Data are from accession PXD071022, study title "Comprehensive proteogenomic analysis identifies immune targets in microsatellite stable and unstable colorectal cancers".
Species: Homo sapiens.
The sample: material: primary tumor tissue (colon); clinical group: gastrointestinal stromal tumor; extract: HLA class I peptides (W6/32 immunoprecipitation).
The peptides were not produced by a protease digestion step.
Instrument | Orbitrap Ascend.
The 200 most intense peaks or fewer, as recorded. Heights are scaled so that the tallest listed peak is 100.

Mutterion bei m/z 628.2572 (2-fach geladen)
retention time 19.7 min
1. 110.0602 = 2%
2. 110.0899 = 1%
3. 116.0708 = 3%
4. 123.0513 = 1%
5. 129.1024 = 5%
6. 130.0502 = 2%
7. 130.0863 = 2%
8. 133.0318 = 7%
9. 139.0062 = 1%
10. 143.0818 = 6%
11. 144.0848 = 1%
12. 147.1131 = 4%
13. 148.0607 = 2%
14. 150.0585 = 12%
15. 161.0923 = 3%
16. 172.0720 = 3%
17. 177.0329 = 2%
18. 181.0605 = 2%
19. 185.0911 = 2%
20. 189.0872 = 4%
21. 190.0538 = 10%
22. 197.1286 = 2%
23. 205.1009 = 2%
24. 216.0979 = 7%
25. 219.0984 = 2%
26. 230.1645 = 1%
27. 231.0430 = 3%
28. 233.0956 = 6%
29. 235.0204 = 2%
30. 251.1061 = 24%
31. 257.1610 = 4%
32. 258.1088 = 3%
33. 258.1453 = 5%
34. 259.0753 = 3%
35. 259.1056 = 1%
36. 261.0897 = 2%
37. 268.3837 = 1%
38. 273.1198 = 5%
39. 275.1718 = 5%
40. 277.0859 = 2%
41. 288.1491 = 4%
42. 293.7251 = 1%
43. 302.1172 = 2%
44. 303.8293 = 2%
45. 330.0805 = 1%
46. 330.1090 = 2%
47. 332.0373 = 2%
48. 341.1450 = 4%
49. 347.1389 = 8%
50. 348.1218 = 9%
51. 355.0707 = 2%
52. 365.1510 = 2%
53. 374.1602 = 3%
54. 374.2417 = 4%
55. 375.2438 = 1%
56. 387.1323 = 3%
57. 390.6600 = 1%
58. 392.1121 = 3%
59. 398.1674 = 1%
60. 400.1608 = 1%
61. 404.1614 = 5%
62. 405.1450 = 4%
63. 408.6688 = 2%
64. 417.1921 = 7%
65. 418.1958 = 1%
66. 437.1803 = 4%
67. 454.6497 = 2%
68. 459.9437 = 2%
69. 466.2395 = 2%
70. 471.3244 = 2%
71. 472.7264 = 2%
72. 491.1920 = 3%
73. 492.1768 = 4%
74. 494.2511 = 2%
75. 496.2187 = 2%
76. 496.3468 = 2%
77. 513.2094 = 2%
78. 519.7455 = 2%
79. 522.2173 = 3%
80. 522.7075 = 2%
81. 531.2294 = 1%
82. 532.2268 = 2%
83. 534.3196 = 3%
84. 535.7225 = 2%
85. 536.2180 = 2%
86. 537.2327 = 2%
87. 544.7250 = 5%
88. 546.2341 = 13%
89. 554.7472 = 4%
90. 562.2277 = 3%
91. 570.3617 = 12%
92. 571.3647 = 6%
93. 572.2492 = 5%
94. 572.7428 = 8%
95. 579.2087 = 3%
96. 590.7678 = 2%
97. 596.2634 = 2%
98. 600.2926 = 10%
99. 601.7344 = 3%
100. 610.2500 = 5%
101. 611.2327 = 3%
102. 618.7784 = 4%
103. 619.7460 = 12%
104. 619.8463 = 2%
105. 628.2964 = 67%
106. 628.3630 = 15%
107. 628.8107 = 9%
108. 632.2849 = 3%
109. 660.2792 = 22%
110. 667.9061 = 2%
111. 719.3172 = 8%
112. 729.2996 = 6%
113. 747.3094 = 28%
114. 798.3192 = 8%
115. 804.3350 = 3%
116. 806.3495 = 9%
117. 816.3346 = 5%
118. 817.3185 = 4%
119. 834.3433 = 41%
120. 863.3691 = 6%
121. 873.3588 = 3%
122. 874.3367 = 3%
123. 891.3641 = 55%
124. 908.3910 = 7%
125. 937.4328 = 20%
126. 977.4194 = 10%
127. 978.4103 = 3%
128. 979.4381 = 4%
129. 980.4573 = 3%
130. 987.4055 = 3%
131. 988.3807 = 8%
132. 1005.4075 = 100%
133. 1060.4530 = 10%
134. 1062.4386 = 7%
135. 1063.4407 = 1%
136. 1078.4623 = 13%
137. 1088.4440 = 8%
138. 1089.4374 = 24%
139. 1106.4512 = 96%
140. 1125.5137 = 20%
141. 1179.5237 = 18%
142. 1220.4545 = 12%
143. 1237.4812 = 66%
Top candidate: RMEENSSGNTM
How sure: confident, 99%
Modifications: none; Chemical formula: C46H78N16O21S2; Theoretical neutral mass: 1254.4969 Da; Precursor mass error: +2.4 ppm; Backbone bonds with an ion: 9 of 10; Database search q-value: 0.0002; Protein: 1-phosphatidylinositol 4,5-bisphosphate phosphodiesterase epsilon-1 (PLCE1, Q9P212); Residues: 1987-1997; Neutral mass: 1254.500 Da; Order not fixed by the main ion series: R1-M2
Peak assignments: b9 1005.4075, b10 1106.4512, b8 891.3641, b7 834.3433, b6 747.3094, y2 251.1061, b10-NH3 1089.4374, b5 660.2792, a10 1078.4623, b4 546.2341, p-NH3^2 619.7460, y1 150.0585, y3-NH3 348.1218, a7 806.3495, b10-H2O 1088.4440, a6 719.3172, y3-H2O 347.1389, b9-NH3 988.3807, b3 417.1921, internal NT 216.0979, y2-H2O 233.0956, a8 863.3691, b6-H2O 729.2996, b7-H2O 816.3346, internal GNT 273.1198, y4-H2O 404.1614, b10-H2O^2 544.7250, y4-NH3 405.1450, y5-NH3 492.1768, b2 288.1491, b7-NH3 817.3185, b8-H2O^2 437.1803, b8-H2O 873.3588, b9-H2O 987.4055, y6-NH3 579.2087, internal GN 172.0720, a5 632.2849, b6^2 374.1602, b8-NH3 874.3367, y5-H2O 491.1920, y3 365.1510, internal ME 261.0897, b7-H2O^2 408.6688, internal SGN 259.1056, b3-NH3 400.1608, b3 M+1 418.1958